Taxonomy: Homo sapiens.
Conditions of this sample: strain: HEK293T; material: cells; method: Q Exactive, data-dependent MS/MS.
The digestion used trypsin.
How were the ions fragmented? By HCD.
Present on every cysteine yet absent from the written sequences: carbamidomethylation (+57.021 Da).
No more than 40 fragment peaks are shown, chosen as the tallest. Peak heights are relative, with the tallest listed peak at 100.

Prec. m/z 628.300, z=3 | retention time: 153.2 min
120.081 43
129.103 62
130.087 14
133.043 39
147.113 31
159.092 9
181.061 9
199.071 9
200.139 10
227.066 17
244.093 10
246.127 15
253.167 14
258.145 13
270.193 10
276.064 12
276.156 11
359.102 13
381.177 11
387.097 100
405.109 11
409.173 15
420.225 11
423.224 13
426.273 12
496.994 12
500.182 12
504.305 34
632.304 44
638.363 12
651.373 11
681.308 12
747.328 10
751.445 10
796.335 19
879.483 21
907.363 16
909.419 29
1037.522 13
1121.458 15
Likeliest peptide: EDCLLGSAKLDEEFEK (almost certain, 99%)
Chemical formula: C80H127N19O31S; Protein: HMG box transcription factor BBX (BBX, Q8WY36); Position in protein: 680-695
Labelled peaks: b3-H2O (387.097); y1-H2O (129.103); Imm-F (120.081); Imm-C(cam) (133.043); y1 (147.113); y7 (909.419); y6 (796.335); b2-H2O (227.066); y1-NH3 (130.087); y2-H2O (258.145); y8 (1037.522); y3 (423.224); b4-H2O (500.182); DC internal (276.064); y5 (681.308); y2 (276.156); b3 (405.109); AK internal (200.139)